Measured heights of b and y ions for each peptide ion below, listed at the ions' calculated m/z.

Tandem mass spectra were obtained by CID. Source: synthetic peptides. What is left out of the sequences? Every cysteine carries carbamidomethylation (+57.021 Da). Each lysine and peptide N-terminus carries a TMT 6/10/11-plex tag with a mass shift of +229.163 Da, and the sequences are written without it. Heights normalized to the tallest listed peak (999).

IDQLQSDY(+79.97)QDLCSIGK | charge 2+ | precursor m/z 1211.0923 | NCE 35
> 343.254 <30> <b1>
> 376.276 <100> <y1>
> 433.297 <180> <y2>
> 458.281 <420> <b2>
> 546.381 <80> <y3>
> 575.310 <30> <y8++>
> 586.340 <180> <b3>
> 633.413 <110> <y4>
> 699.424 <180> <b4>
> 793.444 <210> <y5>
> 797.855 <30> <y11++>
> 827.482 <300> <b5>
> 861.884 <30> <y12++>
> 906.528 <589> <y6>
> 914.514 <90> <b6>
> 918.426 <30> <y13++>
> 982.455 <20> <y14++>
> 1021.555 <170> <y7>
> 1029.541 <999> <b7>
> 1039.969 <50> <y15++>
> 1149.614 <150> <y8>
> 1272.571 <70> <b8>
> 1392.643 <350> <y9>
> 1400.630 <90> <b9>
> 1507.670 <100> <y10>
> 1515.657 <340> <b10>
> 1594.702 <250> <y11>
> 1628.741 <110> <b11>
> 1722.761 <10> <y12>
> 1788.771 <70> <b12>
> 1835.845 <40> <y13>
> 1875.803 <20> <b13>
> 1963.903 <10> <y14>
> 1988.887 <20> <b14>

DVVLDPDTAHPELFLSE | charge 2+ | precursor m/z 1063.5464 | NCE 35
> 345.197 <50> <b1>
> 444.266 <70> <b2>
> 521.764 <20> <y9++>
> 543.334 <100> <b3>
> 572.288 <30> <y10++>
> 646.838 <80> <b10++>
> 656.418 <90> <b4>
> 695.364 <10> <b11++>
> 737.372 <10> <y6>
> 759.885 <140> <b12++>
> 771.445 <999> <b5>
> 816.428 <240> <b13++>
> 834.424 <180> <y7>
> 889.962 <360> <b14++>
> 891.451 <20> <y16++>
> 946.504 <280> <b15++>
> 971.483 <50> <y8>
> 983.525 <150> <b7>
> 990.020 <90> <b16++>
> 1042.520 <10> <y9>
> 1084.572 <20> <b8>
> 1143.568 <80> <y10>
> 1155.609 <110> <b9>
> 1292.668 <300> <b10>
> 1355.648 <460> <y12>
> 1470.675 <30> <y13>
> 1583.759 <30> <y14>
> 1682.827 <10> <y15>
> 1781.896 <10> <y16>

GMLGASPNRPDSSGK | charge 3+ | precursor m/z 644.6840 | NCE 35
> 287.192 <50> <b1>
> 376.276 <40> <y1>
> 410.224 <40> <y6++>
> 418.232 <80> <b2>
> 433.297 <80> <y2>
> 488.275 <30> <y7++>
> 520.329 <80> <y3>
> 531.316 <120> <b3>
> 557.305 <390> <b9++>
> 588.338 <70> <b4>
> 593.823 <70> <y9++>
> 605.832 <70> <b10++>
> 607.361 <849> <y4>
> 637.339 <30> <y10++>
> 659.375 <100> <b5>
> 663.345 <999> <b11++>
> 672.857 <40> <y11++>
> 701.368 <240> <y12++>
> 706.861 <30> <b12++>
> 722.388 <40> <y5>
> 746.407 <230> <b6>
> 750.377 <20> <b13++>
> 757.910 <130> <y13++>
> 778.888 <20> <b14++>
> 819.441 <300> <y6>
> 823.430 <70> <y14++>
> 843.460 <30> <b7>
> 957.503 <30> <b8>
> 1325.683 <10> <b11>

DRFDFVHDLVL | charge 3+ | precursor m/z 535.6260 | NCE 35
> 231.170 <30> <y2>
> 382.200 <30> <b4++>
> 421.742 <320> <y7++>
> 459.281 <999> <y4>
> 479.256 <10> <y8++>
> 573.798 <50> <b7++>
> 631.312 <230> <b8++>
> 687.854 <509> <b9++>
> 737.388 <170> <b10++>